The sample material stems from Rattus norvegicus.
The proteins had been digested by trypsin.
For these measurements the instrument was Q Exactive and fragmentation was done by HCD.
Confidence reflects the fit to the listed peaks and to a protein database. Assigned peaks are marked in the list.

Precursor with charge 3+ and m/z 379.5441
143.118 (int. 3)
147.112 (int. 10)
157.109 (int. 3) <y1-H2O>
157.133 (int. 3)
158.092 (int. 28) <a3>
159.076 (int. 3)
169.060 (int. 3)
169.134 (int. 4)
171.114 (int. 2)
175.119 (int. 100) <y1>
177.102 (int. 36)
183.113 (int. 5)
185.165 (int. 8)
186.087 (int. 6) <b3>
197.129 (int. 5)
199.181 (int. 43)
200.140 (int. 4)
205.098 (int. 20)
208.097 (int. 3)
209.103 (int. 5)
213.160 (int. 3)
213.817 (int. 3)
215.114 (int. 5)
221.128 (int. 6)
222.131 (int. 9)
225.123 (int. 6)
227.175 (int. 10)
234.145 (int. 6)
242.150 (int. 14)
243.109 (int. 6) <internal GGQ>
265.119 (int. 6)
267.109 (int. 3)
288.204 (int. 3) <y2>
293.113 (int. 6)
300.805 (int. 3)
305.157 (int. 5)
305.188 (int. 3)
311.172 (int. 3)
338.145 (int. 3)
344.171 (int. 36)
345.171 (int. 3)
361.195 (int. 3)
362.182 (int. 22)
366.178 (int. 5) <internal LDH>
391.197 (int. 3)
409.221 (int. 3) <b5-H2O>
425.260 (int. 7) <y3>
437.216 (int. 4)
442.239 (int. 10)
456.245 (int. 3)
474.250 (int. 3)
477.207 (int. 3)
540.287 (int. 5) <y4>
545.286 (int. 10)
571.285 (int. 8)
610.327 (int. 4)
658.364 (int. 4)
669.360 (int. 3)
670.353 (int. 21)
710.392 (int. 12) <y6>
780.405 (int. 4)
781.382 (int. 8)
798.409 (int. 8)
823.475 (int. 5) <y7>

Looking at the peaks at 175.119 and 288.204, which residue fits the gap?
A gap of 113.085 fits leucine or isoleucine (L/I), residue mass 113.084.

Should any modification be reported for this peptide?
No.

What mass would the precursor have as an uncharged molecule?
1135.610 Da, calculated as (m/z − 1.00728) × 3.

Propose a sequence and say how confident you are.
1. AGGQLGLDHLR - 0.99